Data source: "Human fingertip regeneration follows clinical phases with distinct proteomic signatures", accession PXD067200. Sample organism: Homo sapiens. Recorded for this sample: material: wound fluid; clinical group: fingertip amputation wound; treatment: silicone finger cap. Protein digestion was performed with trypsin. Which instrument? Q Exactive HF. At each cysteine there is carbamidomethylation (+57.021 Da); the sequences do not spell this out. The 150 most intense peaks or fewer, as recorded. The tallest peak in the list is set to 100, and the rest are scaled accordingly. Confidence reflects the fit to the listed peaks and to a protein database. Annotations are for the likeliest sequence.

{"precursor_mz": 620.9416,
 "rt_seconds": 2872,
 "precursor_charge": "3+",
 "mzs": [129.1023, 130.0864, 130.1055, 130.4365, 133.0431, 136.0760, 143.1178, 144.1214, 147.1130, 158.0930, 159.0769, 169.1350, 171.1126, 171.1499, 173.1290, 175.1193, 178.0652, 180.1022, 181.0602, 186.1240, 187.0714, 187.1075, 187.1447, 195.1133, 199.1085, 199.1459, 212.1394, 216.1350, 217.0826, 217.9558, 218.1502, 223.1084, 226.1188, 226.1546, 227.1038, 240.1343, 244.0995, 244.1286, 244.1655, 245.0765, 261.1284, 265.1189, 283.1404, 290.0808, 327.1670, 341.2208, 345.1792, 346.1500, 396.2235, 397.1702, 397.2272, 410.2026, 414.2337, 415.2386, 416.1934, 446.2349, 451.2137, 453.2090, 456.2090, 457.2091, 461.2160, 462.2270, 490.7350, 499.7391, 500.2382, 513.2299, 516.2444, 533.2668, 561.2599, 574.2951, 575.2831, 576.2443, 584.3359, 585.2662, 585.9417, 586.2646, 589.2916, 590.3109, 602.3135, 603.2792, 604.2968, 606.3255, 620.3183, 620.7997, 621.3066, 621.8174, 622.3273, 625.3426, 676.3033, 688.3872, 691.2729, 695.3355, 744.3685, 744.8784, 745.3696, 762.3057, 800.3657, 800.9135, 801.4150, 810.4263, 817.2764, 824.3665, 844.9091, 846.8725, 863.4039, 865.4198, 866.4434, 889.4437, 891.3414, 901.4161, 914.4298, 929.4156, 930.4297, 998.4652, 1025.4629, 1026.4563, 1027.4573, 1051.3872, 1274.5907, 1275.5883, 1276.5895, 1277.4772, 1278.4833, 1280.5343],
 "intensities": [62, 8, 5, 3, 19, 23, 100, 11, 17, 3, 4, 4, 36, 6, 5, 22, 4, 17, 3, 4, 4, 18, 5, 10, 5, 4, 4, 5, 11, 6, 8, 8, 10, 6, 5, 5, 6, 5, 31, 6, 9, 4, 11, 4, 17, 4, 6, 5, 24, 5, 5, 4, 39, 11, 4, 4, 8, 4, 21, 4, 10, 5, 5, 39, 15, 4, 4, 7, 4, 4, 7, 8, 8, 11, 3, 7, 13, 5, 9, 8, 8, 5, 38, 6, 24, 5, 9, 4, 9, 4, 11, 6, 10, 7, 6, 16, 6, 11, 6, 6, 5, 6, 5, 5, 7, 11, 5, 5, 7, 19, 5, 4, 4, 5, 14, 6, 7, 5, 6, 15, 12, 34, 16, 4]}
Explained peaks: 129.1023 [y1-H2O] | 130.0864 [y1-NH3] | 130.1055 [y1-H2O 13C] | 133.0431 [Imm-C(cam)] | 143.1178 [a2] | 144.1214 [a2 13C] | 147.1130 [y1] | 171.1126 [b2] | 226.1546 [y2-H2O] | 244.1655 [y2] | 414.2337 [int GDKL] | 415.2386 [int GDKL 13C] | 461.2160 [y4] | 576.2443 [y5] | 584.3359 [b6] | 691.2729 [y6] | 762.3057 [y7] | 810.4263 [b8] | 891.3414 [y8] | 1051.3872 [y9] | 1277.4772 [y11] | 1278.4833 [y11 13C]
Potential peptides:
1. AVGDKLPECEADDGCPK (0.99)
Mods: only the fixed ones
Theoretical neutral mass: 1859.8030 Da
Intensity explained: 36%
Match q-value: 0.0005
Protein match: Haptoglobin (HP, P00738)
Residues: 78-94
Order not fixed by the main ion series: A1-V2, G3-L6, P7-E8, G14-C15